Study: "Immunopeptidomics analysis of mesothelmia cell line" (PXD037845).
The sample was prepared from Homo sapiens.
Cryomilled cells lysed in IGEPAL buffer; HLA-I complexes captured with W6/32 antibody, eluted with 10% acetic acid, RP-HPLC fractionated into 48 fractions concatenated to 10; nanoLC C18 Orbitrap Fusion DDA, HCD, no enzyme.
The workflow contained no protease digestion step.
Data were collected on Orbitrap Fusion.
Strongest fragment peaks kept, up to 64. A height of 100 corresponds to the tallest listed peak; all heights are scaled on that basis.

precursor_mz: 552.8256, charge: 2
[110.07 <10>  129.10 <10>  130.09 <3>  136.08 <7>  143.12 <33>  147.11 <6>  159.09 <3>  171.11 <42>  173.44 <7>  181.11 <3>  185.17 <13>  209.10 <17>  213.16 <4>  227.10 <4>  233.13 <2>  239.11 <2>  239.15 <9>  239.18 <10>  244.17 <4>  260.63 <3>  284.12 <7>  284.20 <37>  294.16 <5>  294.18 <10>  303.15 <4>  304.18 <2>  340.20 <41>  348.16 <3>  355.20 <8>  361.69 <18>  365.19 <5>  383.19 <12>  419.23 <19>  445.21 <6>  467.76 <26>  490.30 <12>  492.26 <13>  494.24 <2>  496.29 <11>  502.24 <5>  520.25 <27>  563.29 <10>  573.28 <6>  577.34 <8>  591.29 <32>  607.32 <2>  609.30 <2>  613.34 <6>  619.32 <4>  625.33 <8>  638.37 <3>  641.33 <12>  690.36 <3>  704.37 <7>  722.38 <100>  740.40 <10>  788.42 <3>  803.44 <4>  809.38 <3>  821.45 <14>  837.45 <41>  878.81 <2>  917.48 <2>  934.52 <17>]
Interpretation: AVIVPEGVHAL - 0.99
Modifications: none | Molecular formula: C51H85N13O14 | Theoretical neutral mass: 1103.6339 Da | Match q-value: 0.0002 | Protein's organism: Homo sapiens | Order not fixed by the main ion series: A1-V2, G7-V8, H9-L11
Identified fragments: 110.07: H immonium; 143.12: a2; 171.11: b2; 181.11: internal-HA-CO; 185.17: internal-VI-CO; 209.10: internal-HA; 213.16: internal-VI; 227.10: internal-PE; 284.12: internal-PEG; 284.20: b3; 294.16: internal-GVH; 340.20: y3; 361.69: y7++; 365.19: internal-GVHA; 383.19: internal-VPEG; 496.29: y5; 520.25: internal-PEGVH; 591.29: internal-PEGVHA; 607.32: y6-H2O; 625.33: y6; 704.37: y7-H2O; 722.38: y7; 803.44: y8-H2O; 821.45: y8
Probably co-isolated: GLPPYSPVFK, charge 2, m/z 552.81; its peaks: 147.11: y1; 294.18: y2; 490.30: y4; 577.34: y5; 740.40: y6; 837.45: y7